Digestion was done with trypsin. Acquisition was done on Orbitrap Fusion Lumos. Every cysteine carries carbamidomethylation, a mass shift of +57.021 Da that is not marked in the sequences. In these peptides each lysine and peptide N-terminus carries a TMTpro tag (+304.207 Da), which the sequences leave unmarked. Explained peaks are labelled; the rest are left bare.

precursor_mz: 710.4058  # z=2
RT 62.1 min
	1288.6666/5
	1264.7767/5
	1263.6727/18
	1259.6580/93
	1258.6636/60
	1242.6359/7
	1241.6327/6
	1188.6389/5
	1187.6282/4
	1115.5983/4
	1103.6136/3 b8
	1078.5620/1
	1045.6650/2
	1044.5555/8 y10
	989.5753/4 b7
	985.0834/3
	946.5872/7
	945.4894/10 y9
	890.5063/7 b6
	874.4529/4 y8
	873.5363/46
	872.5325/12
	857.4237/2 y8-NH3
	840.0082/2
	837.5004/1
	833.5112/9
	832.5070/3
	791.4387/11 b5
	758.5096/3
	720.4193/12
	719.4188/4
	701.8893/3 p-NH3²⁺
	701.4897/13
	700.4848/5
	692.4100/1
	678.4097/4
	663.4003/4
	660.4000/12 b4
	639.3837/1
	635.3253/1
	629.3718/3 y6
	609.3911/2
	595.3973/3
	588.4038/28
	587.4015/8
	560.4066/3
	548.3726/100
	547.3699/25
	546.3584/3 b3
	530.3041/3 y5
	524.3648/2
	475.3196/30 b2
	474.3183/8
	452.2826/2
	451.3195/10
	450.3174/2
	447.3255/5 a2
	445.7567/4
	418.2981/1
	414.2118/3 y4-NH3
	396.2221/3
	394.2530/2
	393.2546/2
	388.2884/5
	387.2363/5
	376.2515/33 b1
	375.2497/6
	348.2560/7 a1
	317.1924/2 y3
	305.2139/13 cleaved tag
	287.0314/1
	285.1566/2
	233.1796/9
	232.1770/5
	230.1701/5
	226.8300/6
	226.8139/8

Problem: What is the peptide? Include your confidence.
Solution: AVANMVVNAAR (prob. 99%)
Another precursor seems to contribute: AVIIGDPK (2+, m/z 710.95): y1 (451.3195) | y2 (548.3726) | b3 (588.4038) | y3 (663.4003) | b4 (701.4897) | y4 (720.4193) | b5 (758.5096) | b6 (873.5363) | y6 (946.5872)